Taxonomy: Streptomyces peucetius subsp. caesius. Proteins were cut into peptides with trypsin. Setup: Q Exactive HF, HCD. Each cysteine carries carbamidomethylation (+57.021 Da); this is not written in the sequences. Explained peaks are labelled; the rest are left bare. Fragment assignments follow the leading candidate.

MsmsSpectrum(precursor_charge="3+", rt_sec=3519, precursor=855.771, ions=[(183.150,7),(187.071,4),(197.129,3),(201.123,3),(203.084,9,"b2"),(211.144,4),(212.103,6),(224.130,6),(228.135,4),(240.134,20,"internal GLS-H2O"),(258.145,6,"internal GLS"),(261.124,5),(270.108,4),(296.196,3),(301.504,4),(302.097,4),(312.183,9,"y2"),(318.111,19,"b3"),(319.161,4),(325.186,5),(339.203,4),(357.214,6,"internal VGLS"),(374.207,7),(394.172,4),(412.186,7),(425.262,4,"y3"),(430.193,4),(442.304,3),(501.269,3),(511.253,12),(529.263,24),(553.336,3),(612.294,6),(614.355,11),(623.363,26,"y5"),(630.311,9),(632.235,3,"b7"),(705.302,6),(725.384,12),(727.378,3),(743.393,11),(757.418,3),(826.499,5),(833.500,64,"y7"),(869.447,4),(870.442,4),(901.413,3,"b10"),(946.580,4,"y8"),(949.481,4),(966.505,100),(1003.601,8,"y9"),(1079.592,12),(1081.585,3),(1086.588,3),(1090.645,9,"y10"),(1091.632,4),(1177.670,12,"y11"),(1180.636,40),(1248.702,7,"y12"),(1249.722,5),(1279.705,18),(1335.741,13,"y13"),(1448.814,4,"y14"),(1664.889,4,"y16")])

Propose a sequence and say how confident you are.
MADAGGEVGLSELSASSGLPLPTIHR
P(correct): 99%

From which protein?
IclR family transcriptional regulator (OGH68_30625, A0ABY6IHK0), residues 33 to 58.

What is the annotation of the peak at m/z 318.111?
That's b3 at m/z 318.111, in other words the first 3 residues (MAD), charge 1+.